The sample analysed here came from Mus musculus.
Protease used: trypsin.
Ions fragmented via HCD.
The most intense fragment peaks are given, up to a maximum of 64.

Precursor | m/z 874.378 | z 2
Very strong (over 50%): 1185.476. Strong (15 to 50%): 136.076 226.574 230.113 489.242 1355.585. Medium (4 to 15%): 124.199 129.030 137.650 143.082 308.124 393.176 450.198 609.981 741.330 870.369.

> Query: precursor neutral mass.
Multiplying (m/z − 1.00728) by 2 gives a neutral mass of 1746.741 Da.

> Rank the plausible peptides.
{"[Carbamyl]-VSYGIGEEEHDQEGR": "85%"}

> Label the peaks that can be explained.
y(4) = 489.242, y(6) +HD = 741.330, y(7) +E = 870.369, y(10) +GEE = 1185.476, y(12) +GI = 1355.585, b(1) +[Carbamyl]-V = 143.082, b(2) +S = 230.113, b(3) +Y = 393.176, b(4) +G = 450.198, internal-SYG = 308.124, imm(Y) = 136.076

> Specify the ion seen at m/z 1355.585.
For m/z 1355.585, the assignment is y(12): the last 12 residues (GIGEEEHDQEGR), charge 1+.

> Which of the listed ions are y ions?
y4, y6, y7, y10 and y12.

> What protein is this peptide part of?
DNA repair nuclease/redox regulator APEX1 (Apex1, P28352), residues 141 to 155.